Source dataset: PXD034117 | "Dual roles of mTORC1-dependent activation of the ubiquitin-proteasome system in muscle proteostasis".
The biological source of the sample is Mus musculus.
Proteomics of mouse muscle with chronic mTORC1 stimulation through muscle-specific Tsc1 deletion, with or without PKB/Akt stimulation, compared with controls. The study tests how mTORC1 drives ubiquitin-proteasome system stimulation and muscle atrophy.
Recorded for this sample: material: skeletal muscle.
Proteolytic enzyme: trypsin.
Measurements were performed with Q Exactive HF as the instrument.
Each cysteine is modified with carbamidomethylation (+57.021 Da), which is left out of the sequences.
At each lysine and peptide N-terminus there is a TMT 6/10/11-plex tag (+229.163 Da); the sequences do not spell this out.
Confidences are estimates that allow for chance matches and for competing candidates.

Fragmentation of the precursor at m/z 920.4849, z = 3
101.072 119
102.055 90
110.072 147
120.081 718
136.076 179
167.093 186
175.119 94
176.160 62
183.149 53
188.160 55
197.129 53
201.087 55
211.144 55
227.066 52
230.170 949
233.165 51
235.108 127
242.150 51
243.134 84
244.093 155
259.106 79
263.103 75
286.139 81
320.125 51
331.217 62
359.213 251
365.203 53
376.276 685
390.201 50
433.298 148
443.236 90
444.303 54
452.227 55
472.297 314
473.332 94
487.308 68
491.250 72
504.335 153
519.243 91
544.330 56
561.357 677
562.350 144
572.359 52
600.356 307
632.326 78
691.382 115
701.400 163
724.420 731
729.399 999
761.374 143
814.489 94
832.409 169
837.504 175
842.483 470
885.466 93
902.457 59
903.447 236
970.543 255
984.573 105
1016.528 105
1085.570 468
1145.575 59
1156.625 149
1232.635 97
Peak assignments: y_1 = 376.276, y_2 = 504.335, y_3 = 561.357, y_4 = 724.420, y_5 = 837.504, y_6 = 984.573, y_8 = 1156.625, b_1 = 359.213, b_2 = 472.297, b_3 = 600.356, b_4 = 729.399, b_5 = 842.483, b_6 = 970.543, b_7 = 1085.570, b_8 = 1232.635, y_2-NH3 = 487.308, y_3-NH3 = 544.330, a_1 = 331.217, a_2 = 444.303, a_3 = 572.359, a_4 = 701.400, a_5 = 814.489, int. FS = 235.108, int. IQ = 242.150, int. EI = 243.134, int. QD = 244.093, int. SGN = 259.106, int. DF = 263.103, int. LGD = 286.139, int. GDF = 320.125, immonium Q = 101.072, immonium E = 102.055, immonium F = 120.081, immonium Y = 136.076, tag ion = 230.170
Candidate: EIQEIQDFSGNLGDFIYGQK
Posterior probability: 99%
Modified residues: only the fixed ones
Formula: C119[13C]8H193N27[15N]2O39
Calculated mass: 2758.4220 Da
Explained intensity: 77%
Protein: Microtubule-actin cross-linking factor 1, isoforms 1/2/3/4 (Macf1, Q9QXZ0)
Position in protein: 2563-2582
Protein's organism: Mus musculus
Measured neutral mass: 2758.433 Da